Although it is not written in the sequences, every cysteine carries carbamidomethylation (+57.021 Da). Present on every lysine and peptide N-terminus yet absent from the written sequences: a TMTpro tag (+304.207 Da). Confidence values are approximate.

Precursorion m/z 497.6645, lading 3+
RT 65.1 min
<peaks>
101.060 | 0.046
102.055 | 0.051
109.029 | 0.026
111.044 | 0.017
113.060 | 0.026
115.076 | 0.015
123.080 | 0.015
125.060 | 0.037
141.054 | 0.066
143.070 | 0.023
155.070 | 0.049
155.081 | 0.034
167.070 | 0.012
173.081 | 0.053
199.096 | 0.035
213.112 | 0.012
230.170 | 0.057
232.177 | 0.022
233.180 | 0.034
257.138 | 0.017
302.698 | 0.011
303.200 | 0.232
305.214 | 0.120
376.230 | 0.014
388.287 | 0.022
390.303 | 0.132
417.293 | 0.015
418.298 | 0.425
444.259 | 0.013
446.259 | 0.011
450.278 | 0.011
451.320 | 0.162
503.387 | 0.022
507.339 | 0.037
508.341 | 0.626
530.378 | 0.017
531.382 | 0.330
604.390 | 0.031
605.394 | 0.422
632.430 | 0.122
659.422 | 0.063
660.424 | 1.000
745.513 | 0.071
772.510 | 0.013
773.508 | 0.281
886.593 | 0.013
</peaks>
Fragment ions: y1 +K (451.320) | y2 +G (508.341) | y3 +P (605.394) | y3(2+) (303.200) | b1 +L (418.298) | b2 +L (531.382) | b3 +E (660.424) | b4 +L (773.508) | b5 +L (886.593) | a1 (390.303) | a2 (503.387) | a3 (632.430) | a4 (745.513) | int(PG) (155.081) | immonium E (102.055) | cleaved tag (305.214)
Top candidate: LLELLPGK
Assignment confidence: confident
Could also be: none
Modifications: only the fixed ones
Calculated mass: 1489.9729 Da
Bonds covered: 7 of 7
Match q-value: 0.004
Protein match: Cleavage and polyadenylation specificity factor subunit 7 (CPSF7, Q8N684)
Residues: 141-148
Order not fixed by the main ion series: none

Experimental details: The sample was taken from Homo sapiens. Sample conditions: strain: HEK293; material: cells; fraction: 2. Cleavage enzyme: trypsin. Peptides were fragmented with HCD and the spectra were recorded on Q Exactive.